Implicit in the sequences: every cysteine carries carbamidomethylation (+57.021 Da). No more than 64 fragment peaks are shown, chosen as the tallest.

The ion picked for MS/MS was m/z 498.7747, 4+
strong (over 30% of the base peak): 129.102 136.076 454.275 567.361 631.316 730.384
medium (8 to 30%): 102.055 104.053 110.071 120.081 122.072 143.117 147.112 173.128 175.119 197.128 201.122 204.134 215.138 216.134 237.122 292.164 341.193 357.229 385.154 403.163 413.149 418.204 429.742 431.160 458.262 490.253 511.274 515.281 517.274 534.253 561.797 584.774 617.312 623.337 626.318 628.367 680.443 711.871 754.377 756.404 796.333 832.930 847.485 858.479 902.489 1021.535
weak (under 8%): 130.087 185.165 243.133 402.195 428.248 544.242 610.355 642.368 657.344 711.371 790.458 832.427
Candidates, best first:
1. LSKELGIETYKVNVNER, 99%
Chemical formula: C87H146N24O29 | Calculated monoisotopic mass: 1991.0688 Da | Precursor error: +0.5 ppm | Intensity explained: 43% | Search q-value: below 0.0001 | Protein's organism: Mus musculus | Neutral mass: 1991.070 Da | Order not shown by the fragments: L1-S2, N15-E16
What each peak is:
| m/z | ion |
|---|---|
| 136.076 | Imm-Y |
| 730.384 | y6 |
| 631.316 | y5 |
| 858.479 | y7 |
| 628.367 | b6 |
| 626.318 | y10++ |
| 175.119 | y1 |
| 429.742 | y7++ |
| 102.055 | Imm-E |
| 617.312 | y10-H2O++ |
| 173.128 | a2 |
| 418.204 | y3 |
| 623.337 | b11-NH3++ |
| 517.274 | y4 |
| 201.122 | b2 |
| 511.274 | y8++ |
| 561.797 | y9++ |
| 711.871 | y12++ isotope |
| 832.930 | y14++ isotope |
| 458.262 | b4 |
| 1021.535 | y8 |
| 711.371 | y12++ |
| 428.248 | KELG internal |
| 610.355 | b6-H2O |
| 832.427 | y14++ |

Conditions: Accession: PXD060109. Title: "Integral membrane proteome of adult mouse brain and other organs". The sample originates from Mus musculus. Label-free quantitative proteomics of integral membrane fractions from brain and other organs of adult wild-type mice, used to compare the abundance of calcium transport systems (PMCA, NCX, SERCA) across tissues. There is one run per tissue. The sample: genotype: wild type; material: intestine; extract: integral membrane fraction (carbonate-extracted); time: adult. For digestion, trypsin was used.